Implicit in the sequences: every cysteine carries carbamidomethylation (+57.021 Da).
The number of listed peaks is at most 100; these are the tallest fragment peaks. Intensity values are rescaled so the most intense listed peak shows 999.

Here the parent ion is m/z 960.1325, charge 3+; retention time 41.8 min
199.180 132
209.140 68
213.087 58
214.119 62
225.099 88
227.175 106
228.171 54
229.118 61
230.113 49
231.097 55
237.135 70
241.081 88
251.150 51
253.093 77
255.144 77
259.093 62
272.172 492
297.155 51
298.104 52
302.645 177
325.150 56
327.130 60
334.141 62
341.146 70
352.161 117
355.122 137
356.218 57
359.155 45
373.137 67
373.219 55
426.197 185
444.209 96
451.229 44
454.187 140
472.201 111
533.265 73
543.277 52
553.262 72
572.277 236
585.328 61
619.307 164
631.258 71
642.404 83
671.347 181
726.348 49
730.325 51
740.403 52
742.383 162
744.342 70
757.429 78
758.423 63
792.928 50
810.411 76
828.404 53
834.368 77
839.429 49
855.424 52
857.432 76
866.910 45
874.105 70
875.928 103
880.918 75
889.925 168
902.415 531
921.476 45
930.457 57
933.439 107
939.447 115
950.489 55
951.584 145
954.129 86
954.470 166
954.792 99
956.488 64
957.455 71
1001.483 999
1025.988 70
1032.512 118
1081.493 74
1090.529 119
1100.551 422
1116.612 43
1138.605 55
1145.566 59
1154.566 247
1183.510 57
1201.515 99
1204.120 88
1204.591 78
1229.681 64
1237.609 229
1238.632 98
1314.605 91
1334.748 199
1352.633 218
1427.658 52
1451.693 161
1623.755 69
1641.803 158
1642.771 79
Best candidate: EEGGVVKEEEDLIVDHVVCAVGNEPR, 99%
Mods: only the fixed ones; Theoretical neutral mass: 2877.3815 Da; Protein's organism: Echinococcus multilocularis; Residues whose order the peaks leave open: E10-D11, G22-E24, P25-R26
Fragment annotation: y_2 +PR 272.17; y_5 +GNE 572.28; y_6 +V 671.35; y_7 +A 742.38; y_8 +C 902.42; y_9 +V 1001.48; y_10 +V 1100.55; y_11 +H 1237.61; y_11++ 619.31; y_12 +D 1352.63; y_13 +V 1451.69; y_13++ 726.35; y_15++ +LI 839.43; y_18++ +EED 1025.99; y_19++ +E 1090.53; y_20++ +K 1154.57; y_21++ +V 1204.12; y_24+++ +GGV 874.11; b_2 +EE 259.09; b_4 +GG 373.14; b_5 +V 472.20; b_8 +VKE 828.40; b_9 +E 957.46; b_11 +ED 1201.52; b_12 +L 1314.61; b_15 +IVD 1641.80; b_16++ +H 889.93; b_17++ +V 939.45; y_2-NH3 255.14; y_19-H2O++ 1081.49; b_2-H2O 241.08; b_3-H2O 298.10; b_4-H2O 355.12; b_5-H2O 454.19; b_6-H2O 553.26; b_8-H2O 810.41; b_11-H2O 1183.51; b_15-H2O 1623.76; b_16-H2O++ 880.92; b_17-H2O++ 930.46; b_21-NH3++ 1145.57; a_2 231.10; a_5 444.21; p-H2O+++ 954.13; p-NH3+++ 954.47; int. LI-CO 199.18; int. HV-CO 209.14; int. GGV 214.12; int. DH-CO 225.10; int. LI 227.18; int. VK 228.17; int. DL 229.12; int. HV 237.14; int. DH 253.09; int. NEP 341.15; int. VDH 352.16; int. VDHV 451.23
Likely interfering peptide: FGEWVEVVVDDRLPTR, 2+, precursor 959.00. Ions: b_3 334.14; y_3 373.22; y_5 642.40; y_6 757.43

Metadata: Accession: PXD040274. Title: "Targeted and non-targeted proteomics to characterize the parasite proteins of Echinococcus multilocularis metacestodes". Taxon: Echinococcus multilocularis. Digestion protease: trypsin. Fragmentation method: HCD.